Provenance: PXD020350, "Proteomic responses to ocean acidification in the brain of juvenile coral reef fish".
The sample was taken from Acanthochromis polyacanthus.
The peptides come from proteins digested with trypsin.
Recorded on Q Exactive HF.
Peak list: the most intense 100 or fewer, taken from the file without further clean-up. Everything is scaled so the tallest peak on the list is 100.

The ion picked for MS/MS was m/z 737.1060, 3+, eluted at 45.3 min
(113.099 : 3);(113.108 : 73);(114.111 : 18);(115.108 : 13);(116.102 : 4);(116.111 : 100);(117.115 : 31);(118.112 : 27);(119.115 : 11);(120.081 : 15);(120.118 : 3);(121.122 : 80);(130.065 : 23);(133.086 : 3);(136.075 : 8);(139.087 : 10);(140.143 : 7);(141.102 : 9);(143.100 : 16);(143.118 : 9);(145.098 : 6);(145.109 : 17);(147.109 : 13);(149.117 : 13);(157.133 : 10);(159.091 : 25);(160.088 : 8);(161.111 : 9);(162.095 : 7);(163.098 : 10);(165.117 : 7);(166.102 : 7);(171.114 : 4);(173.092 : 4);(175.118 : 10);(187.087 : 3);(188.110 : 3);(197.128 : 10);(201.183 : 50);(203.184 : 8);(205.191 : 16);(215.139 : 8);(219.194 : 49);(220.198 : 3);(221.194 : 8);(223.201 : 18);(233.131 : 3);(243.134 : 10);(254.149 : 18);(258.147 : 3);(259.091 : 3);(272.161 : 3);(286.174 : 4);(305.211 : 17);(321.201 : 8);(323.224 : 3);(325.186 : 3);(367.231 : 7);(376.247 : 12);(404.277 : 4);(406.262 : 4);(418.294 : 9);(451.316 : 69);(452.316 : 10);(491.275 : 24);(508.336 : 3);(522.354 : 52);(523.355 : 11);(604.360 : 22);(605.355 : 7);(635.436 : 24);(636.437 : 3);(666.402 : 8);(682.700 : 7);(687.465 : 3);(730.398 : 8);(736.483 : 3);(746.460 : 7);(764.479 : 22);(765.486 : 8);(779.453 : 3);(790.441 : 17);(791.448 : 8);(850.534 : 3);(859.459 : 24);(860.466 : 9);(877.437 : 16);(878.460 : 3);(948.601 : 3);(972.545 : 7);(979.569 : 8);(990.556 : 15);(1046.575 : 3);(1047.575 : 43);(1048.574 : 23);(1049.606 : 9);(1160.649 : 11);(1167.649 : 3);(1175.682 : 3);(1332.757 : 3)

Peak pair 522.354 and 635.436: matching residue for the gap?
The spacing of 113.082 matches leucine or isoleucine (L/I), whose residue mass is 113.084.

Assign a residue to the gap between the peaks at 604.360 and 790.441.
The observed gap, 186.081, agrees with the residue mass of tryptophan (W), 186.079.

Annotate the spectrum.
451.316: y(1) +K[iTRAQ8plex] | 522.354: y(2) +A | 635.436: y(3) +L | 764.479: y(4) +E | 948.601: y(6) +AI | 376.247: b(1) +[iTRAQ8plex]-A | 491.275: b(2) +D | 604.360: b(3) +I | 790.441: b(4) +W | 990.556: b(6) +SL | 1047.575: b(7) +G | 1160.649: b(8) +I | 1332.757: b(10) +TA | 746.460: y(4)-H2O | 859.459: b(5)-H2O | 972.545: b(6)-H2O | 254.149: internal-GIT-H2O | 272.161: internal-GIT | 286.174: internal-ITA | 159.091: imm(W) | 305.211: intact tag | 113.108: reporter ion | 114.111: reporter ion | 115.108: reporter ion | 116.102: reporter ion | 116.111: reporter ion | 117.115: reporter ion | 118.112: reporter ion | 119.115: reporter ion | 120.118: reporter ion | 121.122: reporter ion | 452.316: y(1) M+1 | 523.355: y(2) M+1 | 636.437: y(3) M+1 | 765.486: y(4) M+1 | 791.448: b(4) M+1 | 860.466: b(5)-H2O M+1 | 1048.574: b(7) M+1

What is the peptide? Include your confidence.
[iTRAQ8plex]-ADIWSLGITAIELAK[iTRAQ8plex] (prob. 99%)

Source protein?
Serine/threonine-protein kinase 24 (A0A3Q1HX86), residues 200 to 214 (not unique: other genes encoding it, 7).

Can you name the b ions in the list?
b1, b2, b3, b4, b6, b7, b8 and b10.